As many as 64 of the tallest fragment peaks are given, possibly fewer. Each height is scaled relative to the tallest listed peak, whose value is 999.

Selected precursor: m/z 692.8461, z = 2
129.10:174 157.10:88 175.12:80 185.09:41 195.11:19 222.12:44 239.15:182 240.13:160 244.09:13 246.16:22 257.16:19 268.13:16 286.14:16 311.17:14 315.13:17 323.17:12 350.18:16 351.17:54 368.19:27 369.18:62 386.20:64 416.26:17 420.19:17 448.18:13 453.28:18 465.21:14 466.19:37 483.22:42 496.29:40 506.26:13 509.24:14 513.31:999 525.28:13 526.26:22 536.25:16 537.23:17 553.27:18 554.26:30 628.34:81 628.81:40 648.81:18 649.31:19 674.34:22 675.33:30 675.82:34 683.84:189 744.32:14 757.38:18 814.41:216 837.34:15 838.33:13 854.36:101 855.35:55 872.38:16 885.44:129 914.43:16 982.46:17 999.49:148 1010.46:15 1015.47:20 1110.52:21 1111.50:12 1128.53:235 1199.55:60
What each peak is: 175.12 (y1) | 246.16 (y2) | 416.26 (y4) | 513.31 (y5) | 628.34 (y6) | 757.38 (y7) | 814.41 (y8) | 885.44 (y9) | 999.49 (y10) | 1128.53 (y11) | 628.81 (y12^2) | 257.16 (b2) | 386.20 (b3) | 872.38 (b8) | 496.29 (y5-NH3) | 982.46 (y10-NH3) | 1110.52 (y11-H2O) | 1111.50 (y11-NH3) | 239.15 (b2-H2O) | 240.13 (b2-NH3) | 368.19 (b3-H2O) | 369.18 (b3-NH3) | 483.22 (b4-NH3) | 553.27 (b5-H2O) | 554.26 (b5-NH3) | 854.36 (b8-H2O) | 855.35 (b8-NH3) | 683.84 (p-H2O^2) | 244.09 (int EN) | 315.13 (int ENA)
Proposed sequence: QKENAGEDPGLAR
Reliability: 99%
Monoisotopic mass: 1383.6743 Da
Explained intensity: 76%
Bonds covered: 11 of 12
Protein: Dermcidin (DCD, P81605)
Residues: 41-53
Species: Homo sapiens
Neutral mass: 1383.678 Da

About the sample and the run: This sample is of Homo sapiens origin. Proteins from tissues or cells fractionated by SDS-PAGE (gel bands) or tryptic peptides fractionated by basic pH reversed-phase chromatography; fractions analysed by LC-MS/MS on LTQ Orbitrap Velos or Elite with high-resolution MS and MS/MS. Conditions of this sample: clinical group: histologically normal; time: adult; material: natural killer cells; extract: SDS-PAGE gel protein fractionation; method: gel fractionation, LTQ Orbitrap Elite; fraction: 07. Fragmentation type: HCD.